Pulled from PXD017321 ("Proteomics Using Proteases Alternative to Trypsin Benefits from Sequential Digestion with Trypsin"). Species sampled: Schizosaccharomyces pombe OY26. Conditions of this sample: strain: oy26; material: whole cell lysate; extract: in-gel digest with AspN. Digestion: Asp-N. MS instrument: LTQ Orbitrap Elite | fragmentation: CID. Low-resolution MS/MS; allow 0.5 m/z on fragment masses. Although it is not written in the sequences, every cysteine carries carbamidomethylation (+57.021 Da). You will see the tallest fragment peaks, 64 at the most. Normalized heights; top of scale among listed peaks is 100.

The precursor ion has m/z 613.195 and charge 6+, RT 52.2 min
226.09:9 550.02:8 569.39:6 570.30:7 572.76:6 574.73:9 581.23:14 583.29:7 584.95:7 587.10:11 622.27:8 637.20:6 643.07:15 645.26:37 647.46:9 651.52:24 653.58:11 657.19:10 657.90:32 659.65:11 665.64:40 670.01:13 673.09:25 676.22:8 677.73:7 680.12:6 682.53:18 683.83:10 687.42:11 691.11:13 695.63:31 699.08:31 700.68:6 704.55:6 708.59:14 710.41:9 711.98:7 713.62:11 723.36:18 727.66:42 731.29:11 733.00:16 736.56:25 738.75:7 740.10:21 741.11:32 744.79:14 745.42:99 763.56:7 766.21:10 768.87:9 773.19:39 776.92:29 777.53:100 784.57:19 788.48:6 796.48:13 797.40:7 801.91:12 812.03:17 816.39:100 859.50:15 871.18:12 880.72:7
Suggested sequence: DKAVGVQANSPRGVVLITKTNPKNAQKPAKLFRK (confidence 90%)
PTMs: none | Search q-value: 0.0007 | Protein match: Large ribosomal subunit protein eL28 (rpl44, O14069) | Location: 51-84 | Order not shown by the fragments: D1-V6, Q7-V15, I17-K19, T20-N21, P22-K27, P28-K34
Peak labels:
226.09  b2-H2O or y3++
570.30  b6
733.00  y19+++
740.10  b15++
763.56  y13++
796.48  b16++
859.50  y7
871.18  y15++